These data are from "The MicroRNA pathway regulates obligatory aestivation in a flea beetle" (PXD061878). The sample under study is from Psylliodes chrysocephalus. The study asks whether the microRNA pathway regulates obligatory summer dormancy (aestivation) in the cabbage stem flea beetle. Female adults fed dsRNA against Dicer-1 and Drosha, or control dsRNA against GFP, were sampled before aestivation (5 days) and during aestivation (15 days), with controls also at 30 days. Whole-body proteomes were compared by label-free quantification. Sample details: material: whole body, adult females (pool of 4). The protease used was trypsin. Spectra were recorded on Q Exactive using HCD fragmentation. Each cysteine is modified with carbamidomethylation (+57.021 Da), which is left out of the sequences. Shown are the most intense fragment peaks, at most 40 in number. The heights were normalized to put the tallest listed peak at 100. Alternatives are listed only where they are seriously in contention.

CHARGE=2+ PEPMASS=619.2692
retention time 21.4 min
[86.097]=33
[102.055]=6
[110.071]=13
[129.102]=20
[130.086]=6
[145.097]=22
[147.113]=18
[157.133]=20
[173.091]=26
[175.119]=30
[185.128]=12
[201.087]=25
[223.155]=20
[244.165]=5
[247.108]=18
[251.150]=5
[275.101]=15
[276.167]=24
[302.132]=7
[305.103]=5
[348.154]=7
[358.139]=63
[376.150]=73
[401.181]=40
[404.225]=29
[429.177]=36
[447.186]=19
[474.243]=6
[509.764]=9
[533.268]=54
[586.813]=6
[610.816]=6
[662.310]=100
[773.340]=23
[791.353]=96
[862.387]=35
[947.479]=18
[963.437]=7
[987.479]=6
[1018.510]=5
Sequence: [-17.0265]-QYTAEEEQTR [confident, 99%]
Calculated mass: 1236.5259 Da
Error: -1.6 ppm
Cleavages seen: 8 of 9
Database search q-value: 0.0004
Neutral mass: 1236.524 Da
Order not shown by the fragments: Q1-Y2
Fragment annotation: y(1) 175.119, y(2) 276.167, y(3) 404.225, y(4) 533.268, y(5) 662.310, y(6) 791.353, y(7) 862.387, y(8) 963.437, b(2) 275.101, b(3) 376.150, b(4) 447.186, y(6)-H2O 773.340, b(3)-H2O 358.139, b(4)-H2O 429.177, a(2) 247.108, a(3) 348.154, int(TA-CO) 145.097, int(TA) 173.091, int(AE) 201.087, int(TAE) 302.132, immonium E 102.055